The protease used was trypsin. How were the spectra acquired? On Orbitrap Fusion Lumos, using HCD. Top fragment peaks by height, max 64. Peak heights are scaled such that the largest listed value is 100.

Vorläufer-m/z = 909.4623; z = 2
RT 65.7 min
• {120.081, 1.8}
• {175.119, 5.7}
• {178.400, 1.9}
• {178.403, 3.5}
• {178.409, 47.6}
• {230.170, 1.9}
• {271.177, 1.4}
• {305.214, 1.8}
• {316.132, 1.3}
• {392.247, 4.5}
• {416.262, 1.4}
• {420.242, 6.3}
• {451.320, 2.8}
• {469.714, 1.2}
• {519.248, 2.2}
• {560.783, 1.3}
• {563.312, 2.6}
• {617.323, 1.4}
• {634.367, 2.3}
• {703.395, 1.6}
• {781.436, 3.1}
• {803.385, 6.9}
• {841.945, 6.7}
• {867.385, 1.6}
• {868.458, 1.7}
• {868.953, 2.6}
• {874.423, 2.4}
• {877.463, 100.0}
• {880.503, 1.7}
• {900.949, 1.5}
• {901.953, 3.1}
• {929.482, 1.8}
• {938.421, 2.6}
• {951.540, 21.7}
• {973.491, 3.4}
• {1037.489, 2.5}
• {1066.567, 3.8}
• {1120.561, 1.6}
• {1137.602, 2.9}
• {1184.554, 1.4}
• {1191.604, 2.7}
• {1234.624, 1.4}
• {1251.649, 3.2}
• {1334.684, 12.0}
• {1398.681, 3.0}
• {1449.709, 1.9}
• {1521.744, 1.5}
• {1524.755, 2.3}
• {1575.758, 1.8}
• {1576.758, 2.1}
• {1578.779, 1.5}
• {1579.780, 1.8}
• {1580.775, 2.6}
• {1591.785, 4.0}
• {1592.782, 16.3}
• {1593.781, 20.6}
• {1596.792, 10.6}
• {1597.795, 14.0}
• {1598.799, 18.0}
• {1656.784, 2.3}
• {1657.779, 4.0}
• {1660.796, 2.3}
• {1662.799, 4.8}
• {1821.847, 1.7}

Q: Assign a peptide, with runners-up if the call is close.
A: [+304.2071]-DM[+15.9949]NADAVFAFQLR
Certainty: firm, 99%
Alternative assignments: none close

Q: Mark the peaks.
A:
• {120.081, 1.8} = imm. F
• {175.119, 5.7} = y1
• {178.400, 1.9} = n/a
• {178.403, 3.5} = n/a
• {178.409, 47.6} = n/a
• {230.170, 1.9} = n/a
• {271.177, 1.4} = y2-NH3
• {305.214, 1.8} = intact tag
• {316.132, 1.3} = n/a
• {392.247, 4.5} = a1
• {416.262, 1.4} = y3
• {420.242, 6.3} = b1
• {451.320, 2.8} = n/a
• {469.714, 1.2} = n/a
• {519.248, 2.2} = n/a
• {560.783, 1.3} = n/a
• {563.312, 2.6} = n/a
• {617.323, 1.4} = y11-H2O^2+
• {634.367, 2.3} = y5
• {703.395, 1.6} = n/a
• {781.436, 3.1} = y6
• {803.385, 6.9} = b5-CH4SO
• {841.945, 6.7} = n/a
• {867.385, 1.6} = b5
• {868.458, 1.7} = n/a
• {868.953, 2.6} = n/a
• {874.423, 2.4} = b6-CH4SO
• {877.463, 100.0} = precursor-CH4SO^2+
• {880.503, 1.7} = y7
• {900.949, 1.5} = precursor-NH3^2+
• {901.953, 3.1} = n/a
• {929.482, 1.8} = n/a
• {938.421, 2.6} = b6
• {951.540, 21.7} = y8
• {973.491, 3.4} = b7-CH4SO
• {1037.489, 2.5} = b7
• {1066.567, 3.8} = y9
• {1120.561, 1.6} = b8-CH4SO
• {1137.602, 2.9} = y10
• {1184.554, 1.4} = b8
• {1191.604, 2.7} = n/a
• {1234.624, 1.4} = y11-NH3
• {1251.649, 3.2} = y11
• {1334.684, 12.0} = y12-CH4SO
• {1398.681, 3.0} = y12
• {1449.709, 1.9} = n/a
• {1521.744, 1.5} = n/a
• {1524.755, 2.3} = n/a
• {1575.758, 1.8} = n/a
• {1576.758, 2.1} = n/a
• {1578.779, 1.5} = n/a
• {1579.780, 1.8} = n/a
• {1580.775, 2.6} = n/a
• {1591.785, 4.0} = n/a
• {1592.782, 16.3} = n/a
• {1593.781, 20.6} = n/a
• {1596.792, 10.6} = n/a
• {1597.795, 14.0} = n/a
• {1598.799, 18.0} = n/a
• {1656.784, 2.3} = n/a
• {1657.779, 4.0} = n/a
• {1660.796, 2.3} = n/a
• {1662.799, 4.8} = n/a
• {1821.847, 1.7} = n/a

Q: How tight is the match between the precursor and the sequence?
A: The deviation from the calculated m/z of 909.4624 is -0.1 ppm.

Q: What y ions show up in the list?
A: y1, y3, y5, y6, y7, y8, y9, y10, y11 and y12.